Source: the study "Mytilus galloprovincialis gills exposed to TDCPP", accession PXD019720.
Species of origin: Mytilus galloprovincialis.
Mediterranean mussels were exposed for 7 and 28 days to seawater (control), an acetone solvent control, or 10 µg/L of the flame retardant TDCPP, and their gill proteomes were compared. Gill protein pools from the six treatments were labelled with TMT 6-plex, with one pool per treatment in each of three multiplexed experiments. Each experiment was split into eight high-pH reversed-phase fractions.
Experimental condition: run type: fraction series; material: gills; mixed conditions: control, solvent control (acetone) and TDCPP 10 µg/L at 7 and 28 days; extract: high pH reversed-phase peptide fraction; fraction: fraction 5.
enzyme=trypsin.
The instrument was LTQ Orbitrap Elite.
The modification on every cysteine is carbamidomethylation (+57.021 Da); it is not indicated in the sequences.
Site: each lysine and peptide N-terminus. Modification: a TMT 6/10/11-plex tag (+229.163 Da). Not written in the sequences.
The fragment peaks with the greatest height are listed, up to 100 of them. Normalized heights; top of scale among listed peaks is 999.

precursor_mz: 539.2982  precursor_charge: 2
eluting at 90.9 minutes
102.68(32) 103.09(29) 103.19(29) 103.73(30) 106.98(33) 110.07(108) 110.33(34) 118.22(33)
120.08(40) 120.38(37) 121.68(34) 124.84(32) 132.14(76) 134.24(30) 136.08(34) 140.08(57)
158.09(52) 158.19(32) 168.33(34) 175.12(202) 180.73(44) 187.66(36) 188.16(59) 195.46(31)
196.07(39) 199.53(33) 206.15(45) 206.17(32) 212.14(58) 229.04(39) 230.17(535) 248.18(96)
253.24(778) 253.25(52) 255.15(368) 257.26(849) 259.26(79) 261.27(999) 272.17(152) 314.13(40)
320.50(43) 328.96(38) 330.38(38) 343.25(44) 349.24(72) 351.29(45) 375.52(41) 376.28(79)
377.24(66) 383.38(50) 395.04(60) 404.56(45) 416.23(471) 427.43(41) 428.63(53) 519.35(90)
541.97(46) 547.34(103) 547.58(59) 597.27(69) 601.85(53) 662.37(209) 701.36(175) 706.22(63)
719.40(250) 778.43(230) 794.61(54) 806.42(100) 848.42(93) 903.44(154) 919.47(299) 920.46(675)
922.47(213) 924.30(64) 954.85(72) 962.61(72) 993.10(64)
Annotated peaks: 120.08 -> F immonium | 158.09 -> y1-NH3+ | 175.12 -> y1+ | 230.17 -> cleaved tag | 255.15 -> y2-NH3+ | 272.17 -> y2+ | 349.24 -> a1+ | 377.24 -> b1+ | 416.23 -> y4+ | 519.35 -> a3+ | 547.34 -> b3+ | 662.37 -> b4+ | 701.36 -> y7+ | 719.40 -> b5+ | 778.43 -> a6+ | 806.42 -> b6+
Candidate sequences: {"FGLDGSPR": "98%"}
Elemental formula: C45[13C]4H77N12[15N]O14; Calculated mass: 1076.5817 Da; Mass error: +0.1 ppm; Matched intensity: 32%; Bond coverage: 6 of 7; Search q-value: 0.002; Protein's organism: Mytilus galloprovincialis; Order not fixed by the main ion series: G2-L3